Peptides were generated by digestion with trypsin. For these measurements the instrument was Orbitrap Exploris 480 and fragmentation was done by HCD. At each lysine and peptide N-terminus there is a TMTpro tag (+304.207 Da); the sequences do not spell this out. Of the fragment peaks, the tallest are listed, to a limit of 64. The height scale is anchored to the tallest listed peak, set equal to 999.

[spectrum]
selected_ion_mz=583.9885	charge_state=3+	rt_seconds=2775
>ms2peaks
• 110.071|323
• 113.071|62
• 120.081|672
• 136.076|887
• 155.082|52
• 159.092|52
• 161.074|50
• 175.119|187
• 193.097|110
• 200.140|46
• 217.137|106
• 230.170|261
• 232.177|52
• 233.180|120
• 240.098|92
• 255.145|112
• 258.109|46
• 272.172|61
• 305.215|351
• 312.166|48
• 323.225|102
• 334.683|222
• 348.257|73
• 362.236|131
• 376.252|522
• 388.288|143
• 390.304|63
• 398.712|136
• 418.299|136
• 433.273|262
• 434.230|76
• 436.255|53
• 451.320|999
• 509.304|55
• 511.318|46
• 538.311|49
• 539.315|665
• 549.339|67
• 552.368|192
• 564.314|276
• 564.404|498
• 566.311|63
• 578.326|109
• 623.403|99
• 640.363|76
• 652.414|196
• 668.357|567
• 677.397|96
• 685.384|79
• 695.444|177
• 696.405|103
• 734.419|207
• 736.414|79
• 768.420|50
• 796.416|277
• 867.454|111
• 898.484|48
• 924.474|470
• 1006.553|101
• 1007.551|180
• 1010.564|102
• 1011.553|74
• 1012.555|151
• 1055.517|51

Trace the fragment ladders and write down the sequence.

A neutral mass of 1748.944 Da follows from the precursor at m/z 583.9885 with charge 3+.

y ladder, starting at 19.018 for water plus a proton, read from the C-terminus:
y1 451.320: +432.302 = K(+304.21)
y2 564.404: +113.084 = L/I
y3 695.444: +131.040 = M
Going from the last y ion to the whole peptide (MH+): 1054.51 = residues left unassigned

b series read N-terminus first; origin at a proton (1.007):
b1 376.252: +375.245 = A with the terminal +304.21
b2 539.315: +163.063 = Y
b3 668.357: +129.042 = E
b4 796.416: +128.059 = Q
b5 867.454: +71.038 = A
b6 924.474: +57.020 = G
b7 1055.517: +131.043 = M
Subtract the last b ion from the whole peptide (MH+, less water): 676.42 = residues left unassigned

The match is the peptide AYEQAGMMLK. Its calculated mass is 1748.945 Da. Caveat: nothing in these steps tells L from I.

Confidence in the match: secure
Assigned peaks:
- y1 +K, 451.320
- y2 +L, 564.404
- y3 +M, 695.444
- b1 +A, 376.252
- b2 +Y, 539.315
- b3 +E, 668.357
- b4 +Q, 796.416
- b5 +A, 867.454
- b6 +G, 924.474
- b7 +M, 1055.517
- a1, 348.257
- a2, 511.318
- a3, 640.363
- a4, 768.420
- EQ-H2O internal, 240.098
- EQ internal, 258.109
- immonium Y, 136.076
- cleaved tag, 305.215